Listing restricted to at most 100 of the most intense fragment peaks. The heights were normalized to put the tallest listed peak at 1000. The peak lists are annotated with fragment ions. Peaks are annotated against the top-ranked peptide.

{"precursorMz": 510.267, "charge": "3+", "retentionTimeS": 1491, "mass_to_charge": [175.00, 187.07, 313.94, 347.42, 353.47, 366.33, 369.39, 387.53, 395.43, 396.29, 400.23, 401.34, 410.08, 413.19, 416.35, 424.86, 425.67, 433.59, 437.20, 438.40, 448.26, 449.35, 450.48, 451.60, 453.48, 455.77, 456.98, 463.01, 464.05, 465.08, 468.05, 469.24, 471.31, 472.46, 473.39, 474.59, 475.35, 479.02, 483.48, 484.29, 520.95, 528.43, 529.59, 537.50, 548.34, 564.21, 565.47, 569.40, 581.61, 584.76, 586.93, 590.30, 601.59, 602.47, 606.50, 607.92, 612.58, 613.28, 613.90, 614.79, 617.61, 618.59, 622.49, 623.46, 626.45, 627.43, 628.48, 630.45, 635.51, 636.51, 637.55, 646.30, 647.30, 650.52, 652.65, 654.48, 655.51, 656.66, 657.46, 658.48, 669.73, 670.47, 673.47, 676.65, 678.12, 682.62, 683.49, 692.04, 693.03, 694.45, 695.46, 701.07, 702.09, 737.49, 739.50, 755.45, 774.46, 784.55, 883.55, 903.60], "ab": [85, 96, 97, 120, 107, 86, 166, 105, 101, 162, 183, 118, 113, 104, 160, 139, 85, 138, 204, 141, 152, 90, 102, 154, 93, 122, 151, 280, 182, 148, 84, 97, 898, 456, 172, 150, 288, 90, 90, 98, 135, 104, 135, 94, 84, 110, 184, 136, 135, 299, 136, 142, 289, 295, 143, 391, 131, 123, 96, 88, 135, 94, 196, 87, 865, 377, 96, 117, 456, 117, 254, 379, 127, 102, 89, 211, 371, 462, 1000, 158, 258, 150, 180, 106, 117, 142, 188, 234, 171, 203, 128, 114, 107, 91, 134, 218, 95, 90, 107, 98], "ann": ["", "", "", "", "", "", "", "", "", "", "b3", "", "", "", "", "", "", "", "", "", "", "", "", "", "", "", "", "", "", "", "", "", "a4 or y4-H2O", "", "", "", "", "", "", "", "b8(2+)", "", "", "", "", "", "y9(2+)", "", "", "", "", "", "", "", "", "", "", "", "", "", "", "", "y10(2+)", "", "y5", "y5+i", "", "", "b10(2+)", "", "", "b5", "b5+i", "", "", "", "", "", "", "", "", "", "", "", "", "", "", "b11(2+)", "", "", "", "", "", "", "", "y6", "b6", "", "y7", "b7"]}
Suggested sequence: RENVFQEHQTLK
P(correct): 99%
Alternative assignments: none
Modified residues: none; Calculated mass: 1527.7794 Da; Bond coverage: 8 of 11; Protein: Src substrate cortactin (CTTN, Q14247); Neutral mass: 1527.779 Da; Order not fixed by the main ion series: R1-E2, V4-F5, Q9-T10

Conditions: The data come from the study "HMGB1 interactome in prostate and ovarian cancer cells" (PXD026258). The sample analysed here came from Homo sapiens. Sample conditions: material: cancer cells. Protease used: trypsin. Acquired on LTQ Orbitrap Velos with CID. Fragment masses are of low resolution, good to about 0.5 m/z.